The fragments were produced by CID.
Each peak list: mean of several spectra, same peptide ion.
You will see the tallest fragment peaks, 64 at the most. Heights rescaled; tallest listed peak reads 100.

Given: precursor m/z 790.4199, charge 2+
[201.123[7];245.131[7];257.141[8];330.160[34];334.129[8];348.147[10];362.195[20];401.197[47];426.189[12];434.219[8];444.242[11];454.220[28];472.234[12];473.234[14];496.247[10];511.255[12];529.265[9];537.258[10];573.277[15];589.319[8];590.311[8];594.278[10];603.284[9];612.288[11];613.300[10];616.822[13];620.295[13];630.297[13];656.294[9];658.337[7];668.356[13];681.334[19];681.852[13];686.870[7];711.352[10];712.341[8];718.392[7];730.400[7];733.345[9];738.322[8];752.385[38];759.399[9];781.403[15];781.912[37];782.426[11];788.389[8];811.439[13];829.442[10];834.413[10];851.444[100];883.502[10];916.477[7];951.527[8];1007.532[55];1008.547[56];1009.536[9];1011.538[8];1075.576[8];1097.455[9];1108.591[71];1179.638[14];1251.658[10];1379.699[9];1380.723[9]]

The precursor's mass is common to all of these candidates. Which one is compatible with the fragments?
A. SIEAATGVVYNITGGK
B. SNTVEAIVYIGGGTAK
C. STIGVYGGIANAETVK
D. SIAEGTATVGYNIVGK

A, i.e. SIEAATGVVYNITGGK. Matched b and y ions: 15 for A, 0 for B, 0 for C and 6 for D.

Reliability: 99%
Labelled peaks: 201.123 b2; 330.160 b3; 362.195 y4; 401.197 b4; 444.242 a5; 454.220 b5-H2O; 472.234 b5; 573.277 b6; 589.319 y6; 590.311 y12^2; 612.288 b7-H2O; 616.822 y13-H2O^2; 630.297 b7; 681.334 y14-H2O^2; 681.852 y14-NH3^2; 711.352 b8-H2O; 752.385 y7; 781.403 p-H2O^2; 834.413 y8-NH3; 851.444 y8; 1007.532 y10; 1008.547 y10+i; 1009.536 y10+2i; 1108.591 y11; 1179.638 y12; 1379.699 y14; 1380.723 y14+i